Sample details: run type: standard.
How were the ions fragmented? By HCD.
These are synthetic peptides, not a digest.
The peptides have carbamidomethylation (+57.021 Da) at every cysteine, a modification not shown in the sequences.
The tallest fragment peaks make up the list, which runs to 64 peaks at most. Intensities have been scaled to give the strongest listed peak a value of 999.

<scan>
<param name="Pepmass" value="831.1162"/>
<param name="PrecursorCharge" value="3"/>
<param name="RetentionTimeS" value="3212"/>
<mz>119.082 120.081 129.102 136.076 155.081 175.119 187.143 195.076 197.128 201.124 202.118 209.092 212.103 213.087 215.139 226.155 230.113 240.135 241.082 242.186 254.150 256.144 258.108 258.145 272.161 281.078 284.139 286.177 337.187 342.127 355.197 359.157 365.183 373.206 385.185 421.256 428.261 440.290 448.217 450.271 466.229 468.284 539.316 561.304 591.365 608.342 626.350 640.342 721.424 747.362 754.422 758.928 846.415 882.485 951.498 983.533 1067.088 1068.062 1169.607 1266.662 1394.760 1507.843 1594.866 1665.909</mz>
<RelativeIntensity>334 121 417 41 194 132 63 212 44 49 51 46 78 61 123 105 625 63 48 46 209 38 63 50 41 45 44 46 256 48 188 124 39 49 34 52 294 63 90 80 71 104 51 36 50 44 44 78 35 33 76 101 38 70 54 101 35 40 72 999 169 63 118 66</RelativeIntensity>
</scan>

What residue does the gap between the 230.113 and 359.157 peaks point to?
The gap is 129.044, which matches glutamate (E), residue mass 129.043.

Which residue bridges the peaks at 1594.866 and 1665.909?
The step is 71.043; alanine (A) has residue mass 71.037 and matches it.

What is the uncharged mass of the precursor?
2490.327 Da, obtained as 3 × (m/z − 1.00728).

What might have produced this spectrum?
1) TQEPGVTLASLKPWTQYAVFVR	99%

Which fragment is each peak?
175.119  y(1)+
421.256  y(3)+
591.365  y(5)+
754.422  y(6)+
882.485  y(7)+
983.533  y(8)+
1169.607  y(9)+
1266.662  y(10)+
1394.760  y(11)+
1507.843  y(12)+
1594.866  y(13)+
1665.909  y(14)+
1067.088  y(19)++
230.113  b(2)+
359.157  b(3)+
212.103  b(2)-H2O+
213.087  b(2)-NH3+
342.127  b(3)-NH3+
202.118  a(2)+
155.081  internal PG
187.143  internal TL-CO
197.128  internal TL-H2O
201.124  internal VT
215.139  internal TL
226.155  internal KP
240.135  internal GVT-H2O
242.186  internal LK
254.150  internal PGV
256.144  internal PW-CO
258.108  internal QE
258.145  internal GVT
272.161  internal LAS
284.139  internal PW
286.177  internal TLA
355.197  internal PGVT
373.206  internal TLAS
385.185  internal PWT
468.284  internal PGVTL
539.316  internal PGVTLA
120.081  F immonium
136.076  Y immonium

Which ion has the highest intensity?
m/z 1266.662: y(10)+, the last 10 residues (PWTQYAVFVR), charge 1+.

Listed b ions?
b2 and b3.

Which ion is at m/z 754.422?
At m/z 754.422: y(6)+, corresponding to the last 6 residues (YAVFVR), charge 1+.

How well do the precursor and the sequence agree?
m/z calculated: 831.1163. Resulting error: -0.1 ppm.